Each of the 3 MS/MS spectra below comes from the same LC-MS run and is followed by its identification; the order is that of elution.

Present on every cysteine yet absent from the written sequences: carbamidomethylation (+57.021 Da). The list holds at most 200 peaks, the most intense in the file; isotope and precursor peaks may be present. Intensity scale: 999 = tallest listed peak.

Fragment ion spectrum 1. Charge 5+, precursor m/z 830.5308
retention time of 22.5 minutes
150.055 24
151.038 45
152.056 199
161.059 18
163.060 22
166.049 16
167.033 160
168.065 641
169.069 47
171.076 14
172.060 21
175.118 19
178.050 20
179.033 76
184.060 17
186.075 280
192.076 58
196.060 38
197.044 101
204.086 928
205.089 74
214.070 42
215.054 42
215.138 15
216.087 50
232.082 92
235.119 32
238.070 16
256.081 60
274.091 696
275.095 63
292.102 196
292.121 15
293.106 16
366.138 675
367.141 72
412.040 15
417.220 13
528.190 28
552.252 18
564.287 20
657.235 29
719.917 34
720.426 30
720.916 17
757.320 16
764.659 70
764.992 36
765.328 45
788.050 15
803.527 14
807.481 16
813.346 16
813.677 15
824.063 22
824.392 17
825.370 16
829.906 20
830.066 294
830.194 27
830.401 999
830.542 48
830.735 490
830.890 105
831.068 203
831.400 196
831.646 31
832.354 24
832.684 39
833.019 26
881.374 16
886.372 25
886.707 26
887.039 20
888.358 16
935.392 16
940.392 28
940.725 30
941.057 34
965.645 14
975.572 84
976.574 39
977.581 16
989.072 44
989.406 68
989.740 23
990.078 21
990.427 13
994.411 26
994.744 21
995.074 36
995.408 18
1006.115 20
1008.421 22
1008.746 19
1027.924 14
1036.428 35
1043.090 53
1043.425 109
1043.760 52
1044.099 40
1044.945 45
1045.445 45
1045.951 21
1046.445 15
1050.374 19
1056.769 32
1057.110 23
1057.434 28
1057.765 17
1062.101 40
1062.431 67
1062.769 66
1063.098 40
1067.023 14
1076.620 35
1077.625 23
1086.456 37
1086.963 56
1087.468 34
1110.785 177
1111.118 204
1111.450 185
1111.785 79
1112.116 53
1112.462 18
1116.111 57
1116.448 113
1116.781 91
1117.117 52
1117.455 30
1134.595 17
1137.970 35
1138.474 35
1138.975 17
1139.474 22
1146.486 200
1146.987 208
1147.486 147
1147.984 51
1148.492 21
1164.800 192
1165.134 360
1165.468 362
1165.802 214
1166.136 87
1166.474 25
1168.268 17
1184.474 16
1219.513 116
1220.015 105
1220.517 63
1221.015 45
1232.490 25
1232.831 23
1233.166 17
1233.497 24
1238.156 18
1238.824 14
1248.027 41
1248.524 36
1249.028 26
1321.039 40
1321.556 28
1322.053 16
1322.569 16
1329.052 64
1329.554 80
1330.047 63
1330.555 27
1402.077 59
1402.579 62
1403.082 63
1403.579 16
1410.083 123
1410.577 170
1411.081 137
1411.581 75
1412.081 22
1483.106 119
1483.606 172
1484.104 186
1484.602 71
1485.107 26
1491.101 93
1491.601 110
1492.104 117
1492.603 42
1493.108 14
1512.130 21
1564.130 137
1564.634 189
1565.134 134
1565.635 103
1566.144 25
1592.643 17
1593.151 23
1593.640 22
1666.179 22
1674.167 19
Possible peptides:
  RHEEGHMLN[Glycan:HexNAc4Hex5Fuc1NeuAc1]CTCFGQGR (0.90)
Marked peaks: 168.07 HexNAc-2H2O, 169.07 HexNAc-2H2O 13C, 175.12 y1, 186.08 HexNAc-H2O, 204.09 HexNAc, 205.09 HexNAc 13C, 274.09 NeuAc-H2O, 275.10 NeuAc-H2O 13C, 292.10 NeuAc, 293.11 NeuAc 13C, 366.14 HexHexNAc, 367.14 HexHexNAc 13C, 417.22 y4, 528.19 Hex2HexNAc, 552.25 b4, 564.29 y5, 657.24 HexHexNAcNeuAc, 764.66 Y1^3, 764.99 Y1^3 13C, 765.33 Y1^3 13C2, 813.35 Y1+Fuc^3, 813.68 Y1+Fuc^3 13C, 825.37 y7, 832.35 Y2^3, 832.68 Y2^3 13C, 833.02 Y2^3 13C2, 886.37 Y3^3, 886.71 Y3^3 13C, 887.04 Y3^3 13C2, 940.39 Y4^3, 940.73 Y4^3 13C, 941.06 Y4^3 13C2, 994.41 Y5^3, 994.74 Y5^3 13C, 995.07 Y5^3 13C2, 995.41 Y5^3 13C3, 1044.95 Y0^2, 1045.45 Y0^2 13C, 1045.95 Y0^2 13C2, 1046.45 Y0^2 13C3, 1146.49 Y1^2, 1146.99 Y1^2 13C, 1147.49 Y1^2 13C2, 1147.98 Y1^2 13C3, 1219.51 Y1+Fuc^2, 1220.02 Y1+Fuc^2 13C, 1220.52 Y1+Fuc^2 13C2, 1221.02 Y1+Fuc^2 13C3, 1248.03 Y2^2, 1248.52 Y2^2 13C, 1249.03 Y2^2 13C2, 1329.05 Y3^2, 1329.55 Y3^2 13C, 1330.05 Y3^2 13C2, 1330.56 Y3^2 13C3, 1410.08 Y4^2, 1410.58 Y4^2 13C, 1411.08 Y4^2 13C2, 1411.58 Y4^2 13C3, 1491.10 Y5^2, 1491.60 Y5^2 13C, 1492.10 Y5^2 13C2, 1492.60 Y5^2 13C3

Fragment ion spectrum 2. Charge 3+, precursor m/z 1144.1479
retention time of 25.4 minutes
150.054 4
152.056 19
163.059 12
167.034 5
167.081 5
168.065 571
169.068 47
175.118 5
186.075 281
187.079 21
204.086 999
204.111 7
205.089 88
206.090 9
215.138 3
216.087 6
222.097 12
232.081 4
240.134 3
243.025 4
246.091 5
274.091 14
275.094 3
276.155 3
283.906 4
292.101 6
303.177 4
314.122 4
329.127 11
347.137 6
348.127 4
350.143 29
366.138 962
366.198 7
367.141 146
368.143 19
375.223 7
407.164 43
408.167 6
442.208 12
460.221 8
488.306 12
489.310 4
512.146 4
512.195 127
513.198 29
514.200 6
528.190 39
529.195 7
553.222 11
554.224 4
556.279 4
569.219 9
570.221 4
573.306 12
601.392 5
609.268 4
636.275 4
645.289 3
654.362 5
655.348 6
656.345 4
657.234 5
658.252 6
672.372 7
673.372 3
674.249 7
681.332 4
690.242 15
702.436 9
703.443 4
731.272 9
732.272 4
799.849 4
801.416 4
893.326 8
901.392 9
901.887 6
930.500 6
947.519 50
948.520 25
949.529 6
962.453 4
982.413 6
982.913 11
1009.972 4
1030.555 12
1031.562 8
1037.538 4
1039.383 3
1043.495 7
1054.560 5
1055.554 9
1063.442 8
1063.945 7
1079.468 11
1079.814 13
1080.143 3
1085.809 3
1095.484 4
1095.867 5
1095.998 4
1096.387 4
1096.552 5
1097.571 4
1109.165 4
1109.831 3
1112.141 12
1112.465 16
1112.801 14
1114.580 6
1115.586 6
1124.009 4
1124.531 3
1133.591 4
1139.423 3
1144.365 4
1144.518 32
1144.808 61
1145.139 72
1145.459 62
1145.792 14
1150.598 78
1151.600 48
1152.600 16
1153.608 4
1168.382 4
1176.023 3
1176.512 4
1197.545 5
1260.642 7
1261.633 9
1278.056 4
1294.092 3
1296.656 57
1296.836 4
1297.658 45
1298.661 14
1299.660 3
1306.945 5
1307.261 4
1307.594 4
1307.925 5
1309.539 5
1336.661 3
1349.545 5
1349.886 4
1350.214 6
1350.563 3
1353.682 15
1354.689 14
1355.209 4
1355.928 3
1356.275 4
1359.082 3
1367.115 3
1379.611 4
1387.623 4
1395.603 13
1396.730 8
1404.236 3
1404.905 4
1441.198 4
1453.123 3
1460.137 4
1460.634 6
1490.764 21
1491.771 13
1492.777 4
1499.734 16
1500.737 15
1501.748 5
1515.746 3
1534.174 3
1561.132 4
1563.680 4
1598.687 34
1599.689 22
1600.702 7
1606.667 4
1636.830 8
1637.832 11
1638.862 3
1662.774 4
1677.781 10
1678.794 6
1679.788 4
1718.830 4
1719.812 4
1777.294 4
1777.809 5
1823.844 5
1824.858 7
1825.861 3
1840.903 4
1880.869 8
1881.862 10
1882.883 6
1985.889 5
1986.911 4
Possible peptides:
  NMTLLVEK with an N-glycan of about 2483 Da, composition not settled (0.90)
Marked peaks: 168.07 HexNAc-2H2O, 169.07 HexNAc-2H2O 13C, 186.08 HexNAc-H2O, 187.08 HexNAc-H2O 13C, 204.09 HexNAc, 205.09 HexNAc 13C, 206.09 HexNAc 13C2, 215.14 int TL, 329.13 b3-18, 366.14 HexHexNAc, 367.14 HexHexNAc 13C, 368.14 HexHexNAc 13C2, 442.21 b4-18, 488.31 y4, 489.31 y4 13C, 512.20 HexHexNAcFuc, 513.20 HexHexNAcFuc 13C, 514.20 HexHexNAcFuc 13C2, 528.19 Hex2HexNAc, 529.20 Hex2HexNAc 13C, 573.31 b5, 947.52 Y0, 948.52 Y0 13C, 949.53 Y0 13C2, 1150.60 Y1, 1151.60 Y1 13C, 1152.60 Y1 13C2, 1153.61 Y1 13C3, 1296.66 Y1+Fuc, 1297.66 Y1+Fuc 13C, 1298.66 Y1+Fuc 13C2, 1299.66 Y1+Fuc 13C3, 1353.68 Y2, 1354.69 Y2 13C, 1499.73 Y2+Fuc, 1500.74 Y2+Fuc 13C, 1501.75 Y2+Fuc 13C2, 1677.78 Y4, 1678.79 Y4 13C, 1679.79 Y4 13C2

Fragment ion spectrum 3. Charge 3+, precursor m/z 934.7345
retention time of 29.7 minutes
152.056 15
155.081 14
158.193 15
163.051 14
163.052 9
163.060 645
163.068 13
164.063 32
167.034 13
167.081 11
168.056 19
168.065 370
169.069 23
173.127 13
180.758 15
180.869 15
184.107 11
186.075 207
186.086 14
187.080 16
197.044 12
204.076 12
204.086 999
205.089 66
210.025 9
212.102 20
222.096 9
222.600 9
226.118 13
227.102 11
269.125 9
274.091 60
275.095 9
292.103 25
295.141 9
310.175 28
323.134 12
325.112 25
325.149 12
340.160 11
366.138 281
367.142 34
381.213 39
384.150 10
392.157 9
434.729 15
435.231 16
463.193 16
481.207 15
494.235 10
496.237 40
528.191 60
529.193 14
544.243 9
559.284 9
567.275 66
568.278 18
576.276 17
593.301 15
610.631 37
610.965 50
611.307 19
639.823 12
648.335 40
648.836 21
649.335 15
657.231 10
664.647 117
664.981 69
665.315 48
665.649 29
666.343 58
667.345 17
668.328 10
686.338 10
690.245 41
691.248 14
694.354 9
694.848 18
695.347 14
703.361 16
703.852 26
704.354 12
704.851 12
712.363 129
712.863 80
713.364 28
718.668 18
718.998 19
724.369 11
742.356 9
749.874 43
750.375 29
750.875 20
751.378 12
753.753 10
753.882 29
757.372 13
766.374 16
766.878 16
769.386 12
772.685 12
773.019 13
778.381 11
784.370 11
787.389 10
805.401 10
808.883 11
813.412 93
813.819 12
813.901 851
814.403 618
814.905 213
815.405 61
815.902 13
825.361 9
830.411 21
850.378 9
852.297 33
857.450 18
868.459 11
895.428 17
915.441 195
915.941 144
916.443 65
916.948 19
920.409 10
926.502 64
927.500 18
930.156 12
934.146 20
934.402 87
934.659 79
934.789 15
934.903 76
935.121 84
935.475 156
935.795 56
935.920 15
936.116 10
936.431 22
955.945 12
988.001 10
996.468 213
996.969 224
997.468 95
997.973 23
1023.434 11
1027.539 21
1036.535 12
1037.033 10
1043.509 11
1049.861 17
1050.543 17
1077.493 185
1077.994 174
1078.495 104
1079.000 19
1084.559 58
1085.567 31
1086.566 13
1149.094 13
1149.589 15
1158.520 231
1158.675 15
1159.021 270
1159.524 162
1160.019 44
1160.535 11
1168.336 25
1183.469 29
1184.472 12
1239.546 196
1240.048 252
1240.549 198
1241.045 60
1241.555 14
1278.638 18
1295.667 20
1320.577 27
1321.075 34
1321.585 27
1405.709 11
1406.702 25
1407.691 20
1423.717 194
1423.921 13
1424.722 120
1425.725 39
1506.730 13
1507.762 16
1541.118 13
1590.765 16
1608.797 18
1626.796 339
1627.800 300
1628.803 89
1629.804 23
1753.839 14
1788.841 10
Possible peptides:
  AGPNGTLFVADAYK carrying about 1378 Da of N-glycan of unsettled composition (0.90)
Marked peaks: 155.08 int GP, 168.07 HexNAc-2H2O, 169.07 HexNAc-2H2O 13C, 184.11 int PN-28, 186.08 HexNAc-H2O, 187.08 HexNAc-H2O 13C, 204.09 HexNAc, 205.09 HexNAc 13C, 212.10 int PN, 226.12 b3, 269.13 int GPN, 310.18 y2, 323.13 b4-17, 340.16 b4, 366.14 HexHexNAc, 367.14 HexHexNAc 13C, 381.21 y3, 481.21 b6-17, 496.24 y4, 528.19 Hex2HexNAc, 529.19 Hex2HexNAc 13C, 567.28 y5, 568.28 y5 13C, 593.30 b7-18, 610.63 Y2^3, 610.97 Y2^3 13C, 639.82 y12-17^2, 648.34 y12^2, 648.84 y12^2 13C, 649.34 y12^2 13C2, 664.65 Y3^3, 664.98 Y3^3 13C, 665.32 Y3^3 13C2, 665.65 Y3^3 13C3, 666.34 y6, 667.35 y6 13C, 712.36 Y0^2, 712.86 Y0^2 13C, 713.36 Y0^2 13C2, 718.67 Y4^3, 719.00 Y4^3 13C, 772.69 Y5^3, 773.02 Y5^3 13C, 813.41 y7, 813.90 Y1^2, 814.40 Y1^2 13C, 814.91 Y1^2 13C2, 815.41 Y1^2 13C3, 857.45 b9, 915.44 Y2^2, 915.94 Y2^2 13C, 916.44 Y2^2 13C2, 916.95 Y2^2 13C3, 926.50 y8, 927.50 y8 13C, 996.47 Y3^2, 996.97 Y3^2 13C, 997.47 Y3^2 13C2, 997.97 Y3^2 13C3, 1027.54 y9, 1077.49 Y4^2, 1077.99 Y4^2 13C, 1078.50 Y4^2 13C2, 1079.00 Y4^2 13C3, 1084.56 y10, 1085.57 y10 13C, 1086.57 y10 13C2, 1158.52 Y5^2, 1159.02 Y5^2 13C, 1159.52 Y5^2 13C2, 1160.02 Y5^2 13C3, 1278.64 y12-17, 1295.67 y12, 1423.72 Y0, 1424.72 Y0 13C, 1425.73 Y0 13C2, 1626.80 Y1, 1627.80 Y1 13C, 1628.80 Y1 13C2, 1629.80 Y1 13C3

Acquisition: Proteins were proteolysed with trypsin. MS2 fragmentation method: HCD.